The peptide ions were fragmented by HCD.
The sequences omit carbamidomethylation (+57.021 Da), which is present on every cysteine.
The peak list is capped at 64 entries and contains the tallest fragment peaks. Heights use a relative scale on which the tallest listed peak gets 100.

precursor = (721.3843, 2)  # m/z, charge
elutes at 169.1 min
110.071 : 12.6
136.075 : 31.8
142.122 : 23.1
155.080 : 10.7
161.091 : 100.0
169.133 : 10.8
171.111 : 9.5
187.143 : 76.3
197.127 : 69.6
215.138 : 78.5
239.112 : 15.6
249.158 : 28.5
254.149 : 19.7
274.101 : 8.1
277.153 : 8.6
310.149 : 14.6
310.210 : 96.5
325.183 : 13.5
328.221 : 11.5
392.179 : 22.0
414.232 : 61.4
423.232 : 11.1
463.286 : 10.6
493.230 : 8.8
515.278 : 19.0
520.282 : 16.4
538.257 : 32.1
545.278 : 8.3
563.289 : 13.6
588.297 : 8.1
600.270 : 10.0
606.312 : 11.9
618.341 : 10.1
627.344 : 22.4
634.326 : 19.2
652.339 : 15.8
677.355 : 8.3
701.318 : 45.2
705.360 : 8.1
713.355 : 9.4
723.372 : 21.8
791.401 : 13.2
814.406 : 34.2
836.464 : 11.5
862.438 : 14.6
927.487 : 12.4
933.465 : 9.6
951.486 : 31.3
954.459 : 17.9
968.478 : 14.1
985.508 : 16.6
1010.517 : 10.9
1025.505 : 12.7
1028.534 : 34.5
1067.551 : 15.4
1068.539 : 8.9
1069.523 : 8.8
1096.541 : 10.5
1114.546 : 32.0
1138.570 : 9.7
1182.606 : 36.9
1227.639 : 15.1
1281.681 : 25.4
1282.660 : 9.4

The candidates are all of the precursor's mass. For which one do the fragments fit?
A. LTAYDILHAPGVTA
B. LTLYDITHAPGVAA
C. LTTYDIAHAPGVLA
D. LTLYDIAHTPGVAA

D fits best.

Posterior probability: 0.99
Explained peaks: 161.091 y2 | 310.210 b3-H2O | 215.138 b2 | 187.143 a2 | 197.127 b2-H2O | 414.232 y5 | 1182.606 b11 | 1028.534 b9 | 1114.546 y11 | 136.075 imm. Y | 951.486 y10 | 249.158 int LY-CO | 1281.681 b12 | 392.179 int LYD | 723.372 y8 | 254.149 int PGV | 634.326 y7-H2O | 515.278 y6 | 652.339 y7 | 239.112 int HT | 1227.639 y12 | 310.149 int AHT | 325.183 int PGVA | 110.071 imm. H | 927.487 b8 | 606.312 b5 | 836.464 y9 | 328.221 b3 | 423.232 int IAHT | 1010.517 b9-H2O | 155.080 int PG | 1096.541 y11-H2O | 933.465 y10-H2O | 171.111 int VA | 493.230 int TLYD | 277.153 int LY | 588.297 b5-H2O | 705.360 y8-H2O